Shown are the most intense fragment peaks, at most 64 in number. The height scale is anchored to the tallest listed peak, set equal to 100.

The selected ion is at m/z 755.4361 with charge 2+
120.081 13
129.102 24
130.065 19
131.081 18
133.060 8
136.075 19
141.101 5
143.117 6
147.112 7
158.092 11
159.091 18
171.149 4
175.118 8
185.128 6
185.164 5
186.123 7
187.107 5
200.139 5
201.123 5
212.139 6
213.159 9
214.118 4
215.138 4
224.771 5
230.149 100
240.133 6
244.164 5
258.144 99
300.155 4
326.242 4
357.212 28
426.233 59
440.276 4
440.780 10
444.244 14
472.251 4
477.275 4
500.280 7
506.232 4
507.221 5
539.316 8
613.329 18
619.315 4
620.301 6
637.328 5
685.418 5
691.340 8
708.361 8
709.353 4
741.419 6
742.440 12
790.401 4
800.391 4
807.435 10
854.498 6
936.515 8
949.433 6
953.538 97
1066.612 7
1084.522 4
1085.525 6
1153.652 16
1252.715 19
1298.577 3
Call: (cam)-TVVSIPNGPSALAVK (65%)
Identified fragments:
120.081 13 ?
129.102 24 y1-H2O
130.065 19 ?
131.081 18 a1
133.060 8 ?
136.075 19 ?
141.101 5 ?
143.117 6 ?
147.112 7 y1
158.092 11 ?
159.091 18 ?
171.149 4 ?
175.118 8 ?
185.128 6 int. AL
185.164 5 ?
186.123 7 ?
187.107 5 int. VS
200.139 5 ?
201.123 5 int. SI
212.139 6 ?
213.159 9 ?
214.118 4 ?
215.138 4 ?
224.771 5 ?
230.149 100 a2
240.133 6 b2-H2O
244.164 5 ?
258.144 99 b2
300.155 4 ?
326.242 4 ?
357.212 28 b3
426.233 59 b4-H2O
440.276 4 ?
440.780 10 ?
444.244 14 b4
472.251 4 ?
477.275 4 y10++
500.280 7 ?
506.232 4 ?
507.221 5 ?
539.316 8 b5-H2O
613.329 18 ?
619.315 4 ?
620.301 6 ?
637.328 5 ?
685.418 5 y7
691.340 8 ?
708.361 8 ?
709.353 4 ?
741.419 6 ?
742.440 12 y8
790.401 4 ?
800.391 4 ?
807.435 10 b8-H2O
854.498 6 ?
936.515 8 y10-NH3
949.433 6 ?
953.538 97 y10
1066.612 7 y11
1084.522 4 ?
1085.525 6 ?
1153.652 16 y12
1252.715 19 y13
1298.577 3 ?

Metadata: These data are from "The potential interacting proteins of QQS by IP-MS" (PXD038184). The sample comes from Arabidopsis thaliana. Digestion of the proteins employed trypsin. Spectra were recorded on LTQ using HCD fragmentation.